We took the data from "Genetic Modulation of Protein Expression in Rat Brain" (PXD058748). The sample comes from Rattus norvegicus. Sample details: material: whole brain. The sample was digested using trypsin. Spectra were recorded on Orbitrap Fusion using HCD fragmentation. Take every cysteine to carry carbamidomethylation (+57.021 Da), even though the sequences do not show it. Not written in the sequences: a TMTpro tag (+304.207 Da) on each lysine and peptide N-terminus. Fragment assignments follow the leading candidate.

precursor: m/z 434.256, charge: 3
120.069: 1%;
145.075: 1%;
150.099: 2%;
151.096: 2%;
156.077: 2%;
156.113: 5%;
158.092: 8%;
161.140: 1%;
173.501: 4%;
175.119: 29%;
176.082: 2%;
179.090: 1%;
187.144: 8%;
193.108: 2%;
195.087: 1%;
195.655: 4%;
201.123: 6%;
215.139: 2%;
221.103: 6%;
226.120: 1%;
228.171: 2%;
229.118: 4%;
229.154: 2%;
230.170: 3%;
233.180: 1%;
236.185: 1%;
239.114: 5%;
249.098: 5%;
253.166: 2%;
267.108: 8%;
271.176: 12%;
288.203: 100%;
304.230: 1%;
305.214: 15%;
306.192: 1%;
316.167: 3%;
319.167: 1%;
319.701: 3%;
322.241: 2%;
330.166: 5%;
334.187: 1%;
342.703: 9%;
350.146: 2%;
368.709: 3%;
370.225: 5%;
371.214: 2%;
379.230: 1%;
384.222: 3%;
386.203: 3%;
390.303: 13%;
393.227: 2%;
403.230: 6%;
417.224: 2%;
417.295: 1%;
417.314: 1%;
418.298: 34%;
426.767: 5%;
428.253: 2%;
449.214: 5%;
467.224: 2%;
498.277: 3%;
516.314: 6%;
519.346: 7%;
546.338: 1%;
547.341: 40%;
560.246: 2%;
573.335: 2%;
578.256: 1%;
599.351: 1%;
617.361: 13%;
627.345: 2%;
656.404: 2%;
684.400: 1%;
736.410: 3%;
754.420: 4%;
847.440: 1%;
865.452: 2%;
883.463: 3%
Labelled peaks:
175.12 y(1)
288.20 y(2)
403.23 y(3)
516.31 y(4)
617.36 y(5)
754.42 y(6)
883.46 y(7)
418.30 b(1)
547.34 b(2)
684.40 b(3)
342.70 b(3)^2+
393.23 b(4)^2+
158.09 y(1)-NH3
271.18 y(2)-NH3
386.20 y(3)-NH3
599.35 y(5)-H2O
736.41 y(6)-H2O
368.71 y(6)-H2O^2+
865.45 y(7)-H2O
384.22 b(4)-H2O^2+
498.28 b(6)-H2O^2+
390.30 a(1)
519.35 a(2)
656.40 a(3)
428.25 parent-H2O^3+
187.14 internal TI-CO
201.12 internal ID-CO
215.14 internal TI
221.10 internal HT-H2O
229.12 internal ID
239.11 internal HT
249.10 internal EH-H2O
267.11 internal EH
330.17 internal TID
467.22 internal HTID
305.21 cleaved tag
Interpretation: IEHTIDLR, 0.99
Mods: only the fixed ones | Molecular formula: C51[13C]7H98N14[15N]2O17 | Calculated monoisotopic mass: 1299.7471 Da | Share of listed intensity explained: 81% | Bond coverage: 7 of 7 | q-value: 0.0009 | Source protein: Adenylate cyclase type 8 (Adcy8, P40146) | Organism: Rattus norvegicus | Order taken from the database: none